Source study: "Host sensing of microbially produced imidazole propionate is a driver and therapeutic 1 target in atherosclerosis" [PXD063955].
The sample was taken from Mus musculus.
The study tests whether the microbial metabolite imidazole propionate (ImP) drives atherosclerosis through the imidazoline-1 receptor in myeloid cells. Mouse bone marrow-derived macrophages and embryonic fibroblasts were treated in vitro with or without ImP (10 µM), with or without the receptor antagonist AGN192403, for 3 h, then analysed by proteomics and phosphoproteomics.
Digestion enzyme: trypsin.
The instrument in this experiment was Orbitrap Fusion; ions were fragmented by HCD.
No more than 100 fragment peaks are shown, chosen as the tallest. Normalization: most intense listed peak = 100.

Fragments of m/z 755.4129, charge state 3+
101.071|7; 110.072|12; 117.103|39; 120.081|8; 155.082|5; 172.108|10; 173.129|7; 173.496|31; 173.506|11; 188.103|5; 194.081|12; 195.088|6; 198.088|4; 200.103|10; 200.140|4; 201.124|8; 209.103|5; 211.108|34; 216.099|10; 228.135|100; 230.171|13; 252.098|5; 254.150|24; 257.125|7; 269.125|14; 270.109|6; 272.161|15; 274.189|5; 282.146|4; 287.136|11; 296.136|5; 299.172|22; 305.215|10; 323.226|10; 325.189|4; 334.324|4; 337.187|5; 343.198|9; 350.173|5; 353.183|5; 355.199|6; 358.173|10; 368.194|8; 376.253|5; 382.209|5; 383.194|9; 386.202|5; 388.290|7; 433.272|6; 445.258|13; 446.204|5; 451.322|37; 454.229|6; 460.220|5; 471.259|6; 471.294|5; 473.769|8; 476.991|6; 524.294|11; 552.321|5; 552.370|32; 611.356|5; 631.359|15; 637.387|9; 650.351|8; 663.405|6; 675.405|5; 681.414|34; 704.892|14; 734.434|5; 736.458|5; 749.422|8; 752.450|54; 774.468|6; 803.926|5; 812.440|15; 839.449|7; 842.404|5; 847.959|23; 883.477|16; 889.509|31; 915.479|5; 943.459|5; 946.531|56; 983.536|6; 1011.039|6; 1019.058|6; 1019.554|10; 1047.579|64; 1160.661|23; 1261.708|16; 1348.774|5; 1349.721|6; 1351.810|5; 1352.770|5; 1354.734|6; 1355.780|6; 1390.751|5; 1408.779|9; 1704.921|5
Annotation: y1 +K(tmtpro) 451.322 | y2 +T 552.370 | y3 +E 681.414 | y4 +A 752.450 | y5 +H 889.509 | y5 2+ 445.258 | y6 +G 946.531 | y6 2+ 473.769 | y7 +T 1047.579 | y7 2+ 524.294 | y8 +I 1160.661 | y9 +T 1261.708 | y9 2+ 631.359 | y10 +F 1408.779 | y10 2+ 704.892 | y12 2+ +NT 812.440 | y13 2+ +A 847.959 | y14 2+ +A 883.477 | y16 2+ +SL 983.536 | y17 2+ +A 1019.058 | b2 +VQ 228.135 | b3 +A 299.172 | b4 +S 386.202 | y3-H2O 663.405 | y4-H2O 734.434 | y12-NH3 2+ 803.926 | y13-NH3 2+ 839.449 | b2-NH3 211.108 | b3-NH3 282.146 | b4-H2O 368.194 | b6-H2O 552.321 | a2 200.140 | int. QA-CO 172.108 | int. SL-CO 173.129 | int. NT-CO 188.103 | int. GH 195.088 | int. NT-H2O 198.088 | int. QA 200.103 | int. SL 201.124 | int. HA 209.103 | int. NT 216.099 | int. ASL-H2O 254.150 | int. AAN 257.125 | int. QAS-H2O 269.125 | int. ASL 272.161 | int. QAS 287.136 | int. TGH 296.136 | int. ASLA 343.198 | int. TFT 350.173 | int. AANT 358.173 | Q immonium 101.071 | H immonium 110.072 | F immonium 120.081 | whole tag 305.215 | y17 2+ isotope 1019.554
Peptide: VQASLAANTFTITGHAETK(tmtpro)
Match probability: 99%
Competing matches: none
Calculated monoisotopic mass: 2263.2133 Da
Mass error: +1.6 ppm
Explained intensity: 73%
Bonds covered: 16 of 18
Organism: Mus musculus
Observed mass: 2263.217 Da
Residues the ladder does not order: V1-Q2, N8-T9